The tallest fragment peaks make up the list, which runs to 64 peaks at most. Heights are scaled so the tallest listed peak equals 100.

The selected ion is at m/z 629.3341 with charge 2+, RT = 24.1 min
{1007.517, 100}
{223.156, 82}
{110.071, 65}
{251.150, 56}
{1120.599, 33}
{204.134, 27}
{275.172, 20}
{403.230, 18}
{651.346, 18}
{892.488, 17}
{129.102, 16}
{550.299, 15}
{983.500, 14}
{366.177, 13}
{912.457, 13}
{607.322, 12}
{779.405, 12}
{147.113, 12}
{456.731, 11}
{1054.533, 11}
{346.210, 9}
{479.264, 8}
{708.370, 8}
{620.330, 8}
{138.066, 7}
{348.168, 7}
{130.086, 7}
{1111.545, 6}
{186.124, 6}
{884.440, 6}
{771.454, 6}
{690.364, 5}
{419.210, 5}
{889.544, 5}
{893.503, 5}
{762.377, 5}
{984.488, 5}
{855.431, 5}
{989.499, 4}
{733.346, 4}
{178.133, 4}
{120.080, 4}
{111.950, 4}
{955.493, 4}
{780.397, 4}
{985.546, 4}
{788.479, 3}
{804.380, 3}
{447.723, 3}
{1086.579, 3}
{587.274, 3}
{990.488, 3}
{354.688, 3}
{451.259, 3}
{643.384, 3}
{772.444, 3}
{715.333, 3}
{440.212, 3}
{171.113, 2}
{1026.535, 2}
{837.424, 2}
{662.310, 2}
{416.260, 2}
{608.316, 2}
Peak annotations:
ion	m/z
imm H	110.071
imm F	120.080
y1-H2O	129.102
y1-NH3	130.086
y1	147.113
y2-H2O	186.124
y2	204.134
a2	223.156
b2	251.150
y3	275.172
y4	346.210
b3-H2O	348.168
b6++	354.688
b3	366.177
y5	403.230
b8-H2O++	447.723
b8++	456.731
b4	479.264
y6	550.299
b5	607.322
p-H2O++	620.330
y7	651.346
b6-H2O	690.364
b6	708.370
y8-NH3	762.377
y8	779.405
b7-H2O	837.424
b7	855.431
y9	892.488
b8	912.457
b9	983.500
y10-H2O	989.499
y10-NH3	990.488
y10	1007.517
a10	1026.535
b10	1054.533
b11	1111.545
y11	1120.599
Match: HIDLQTFGAAGK
Estimated probability: 99%
Formula: C56H88N16O17
Monoisotopic mass: 1256.6513 Da
Mass error: +1.8 ppm
Intensity explained: 87%
Cleavages seen: 11 of 11
Protein: TonB-dependent receptor plug (Celly_2141, F0REY7)
Protein positions: 921-932
Species: Cellulophaga lytica
Neutral mass: 1256.654 Da
Order taken from the database: none

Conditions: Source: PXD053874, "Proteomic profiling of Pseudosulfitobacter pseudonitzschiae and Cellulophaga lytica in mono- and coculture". Species listed for the study: Cellulophaga lytica and Pseudosulfitobacter pseudonitzschiae. Recorded for this sample: material: cells from agar colonies; medium: RMAR agar (1.2% agar). Enzyme used for proteolysis: trypsin. MS2 spectra: HCD, acquired on Orbitrap Exploris 480.